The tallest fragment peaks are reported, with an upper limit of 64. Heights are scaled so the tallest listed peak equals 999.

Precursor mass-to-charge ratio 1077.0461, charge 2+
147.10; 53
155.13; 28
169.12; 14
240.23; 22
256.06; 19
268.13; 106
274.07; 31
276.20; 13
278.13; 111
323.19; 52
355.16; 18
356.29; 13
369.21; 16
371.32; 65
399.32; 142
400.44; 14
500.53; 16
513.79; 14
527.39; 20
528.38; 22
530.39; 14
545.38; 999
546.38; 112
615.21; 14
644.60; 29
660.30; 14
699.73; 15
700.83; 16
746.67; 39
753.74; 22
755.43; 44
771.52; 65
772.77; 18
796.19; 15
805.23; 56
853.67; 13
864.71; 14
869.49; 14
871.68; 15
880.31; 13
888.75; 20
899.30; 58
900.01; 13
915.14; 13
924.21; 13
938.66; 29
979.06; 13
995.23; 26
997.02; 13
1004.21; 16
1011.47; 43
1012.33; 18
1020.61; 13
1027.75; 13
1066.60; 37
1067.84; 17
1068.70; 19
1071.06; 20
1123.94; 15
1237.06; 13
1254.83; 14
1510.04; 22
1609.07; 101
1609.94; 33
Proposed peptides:
1. TTAVNQRPPGTMPSAVPGLMQ, 0.99
PTMs: none | Elemental formula: C91H153N27O29S2 | Calculated monoisotopic mass: 2152.0769 Da | Error: +0.3 ppm | Explained intensity: 59% | Backbone bonds with an ion: 6 of 20 | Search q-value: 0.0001 | Protein: Probable peptidoglycan glycosyltransferase FtsW (ftsW, A0A1S1P447) | Precursor neutral mass: 2152.078 Da | Residues the ladder does not order: T1-A3, V4-R7, P8-A15, P17-L19
Assigned peaks: 147.10 [y1], 274.07 [b3], 278.13 [y2], 528.38 [y5-NH3], 545.38 [y5], 546.38 [y5 isotope], 644.60 [y6], 753.74 [b7-H2O], 755.43 [b15++], 771.52 [b7], 805.23 [b16++], 938.66 [b19++], 1510.04 [b15], 1609.07 [b16], 1609.94 [b16 isotope]

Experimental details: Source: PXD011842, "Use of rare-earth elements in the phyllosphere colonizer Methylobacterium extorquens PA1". Species of origin: Methylorubrum extorquens PA1. Conditions of this sample: strain: PA1; material: bacterial cells. The proteins underwent trypsin digestion. Instrument = Orbitrap Fusion; fragmentation = HCD. Fragment m/z values are accurate only to about 0.5.